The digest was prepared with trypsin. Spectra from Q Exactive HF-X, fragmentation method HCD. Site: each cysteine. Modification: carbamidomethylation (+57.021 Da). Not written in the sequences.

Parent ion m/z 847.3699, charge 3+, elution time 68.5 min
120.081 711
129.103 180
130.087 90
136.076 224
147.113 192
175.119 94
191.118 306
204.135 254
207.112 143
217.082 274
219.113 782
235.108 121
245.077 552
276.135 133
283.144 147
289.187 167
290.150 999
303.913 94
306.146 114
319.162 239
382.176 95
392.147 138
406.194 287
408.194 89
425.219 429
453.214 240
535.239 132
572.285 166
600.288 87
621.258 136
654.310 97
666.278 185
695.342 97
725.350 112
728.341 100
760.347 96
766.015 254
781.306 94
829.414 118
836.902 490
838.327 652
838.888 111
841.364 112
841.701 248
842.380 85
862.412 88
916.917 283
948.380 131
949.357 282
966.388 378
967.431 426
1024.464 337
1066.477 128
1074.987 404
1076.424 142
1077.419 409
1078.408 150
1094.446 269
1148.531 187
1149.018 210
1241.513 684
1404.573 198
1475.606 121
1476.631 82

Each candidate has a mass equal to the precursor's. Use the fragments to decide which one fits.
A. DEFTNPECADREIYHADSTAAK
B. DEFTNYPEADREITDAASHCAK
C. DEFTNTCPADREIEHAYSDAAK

C, sequence DEFTNTCPADREIEHAYSDAAK.

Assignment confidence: near certain, 99%
Labelled peaks: imm. F 120.081, b2 245.077, y15 2+ 836.902, y19 2+ 1074.987, y18 2+ 1024.464, y16 2+ 916.917, a2 217.082, y20 3+ 766.015, precursor-NH3 3+ 841.701, imm. Y 136.076, y1 147.113, y20 2+ 1148.531, y1-H2O 129.103, y3 289.187, b3 392.147, y19-NH3 2+ 1066.477, y7 725.350, precursor-H2O 3+ 841.364, y12 2+ 695.342, y6 654.310, y1-NH3 130.087, y8 862.412